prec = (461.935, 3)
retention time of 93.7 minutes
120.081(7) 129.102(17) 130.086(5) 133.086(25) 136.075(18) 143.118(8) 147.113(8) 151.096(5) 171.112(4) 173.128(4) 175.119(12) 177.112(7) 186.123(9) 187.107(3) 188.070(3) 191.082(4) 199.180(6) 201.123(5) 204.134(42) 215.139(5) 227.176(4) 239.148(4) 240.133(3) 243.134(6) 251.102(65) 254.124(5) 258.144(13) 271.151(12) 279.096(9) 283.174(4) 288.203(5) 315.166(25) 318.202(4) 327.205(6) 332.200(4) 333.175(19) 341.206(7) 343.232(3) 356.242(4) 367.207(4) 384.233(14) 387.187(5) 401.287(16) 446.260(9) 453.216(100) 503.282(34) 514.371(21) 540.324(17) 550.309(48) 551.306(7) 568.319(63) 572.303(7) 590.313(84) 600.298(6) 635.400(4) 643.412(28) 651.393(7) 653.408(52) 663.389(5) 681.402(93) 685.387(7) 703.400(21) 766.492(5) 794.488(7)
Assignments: 147.113 = y1 +K, 204.134 = y2 +G, 333.175 = y3 +E, 446.260 = y4 +L, 503.282 = y5 +G, 590.313 = y6 +S, 703.400 = y7 +L, 271.151 = b2 +NR, 384.233 = b3 +L, 568.319 = b5 +PS, 681.402 = b6 +L, 341.206 = b6(2+), 794.488 = b7 +L, 129.102 = y1-H2O, 130.086 = y1-NH3, 186.123 = y2-H2O, 187.107 = y2-NH3, 315.166 = y3-H2O, 572.303 = y6-H2O, 685.387 = y7-H2O, 254.124 = b2-NH3, 367.207 = b3-NH3, 550.309 = b5-H2O, 663.389 = b6-H2O, 332.200 = b6-H2O(2+), 356.242 = a3, 540.324 = a5, 653.408 = a6, 766.492 = a7, 143.118 = int. GL-CO, 171.112 = int. GL, 173.128 = int. SL-CO, 199.180 = int. LL-CO, 201.123 = int. SL, 215.139 = int. LE-CO, 227.176 = int. LL, 240.133 = int. LSG-H2O, 243.134 = int. LE, 258.144 = int. LSG, 387.187 = int. SGLE
Proposed sequence: NRLPSLLSGLEGK (confident, 99%)
Calculated mass: 1382.7882 Da
Intensity explained: 65%
Backbone bonds with an ion: 10 of 12
Protein's organism: Marchantia polymorpha
Neutral mass: 1382.783 Da
Residues the ladder does not order: N1-R2, P4-S5

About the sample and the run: Sample species: Marchantia polymorpha. Digestion: trypsin. The instrument was Orbitrap Exploris 480, and the fragmentation method was HCD.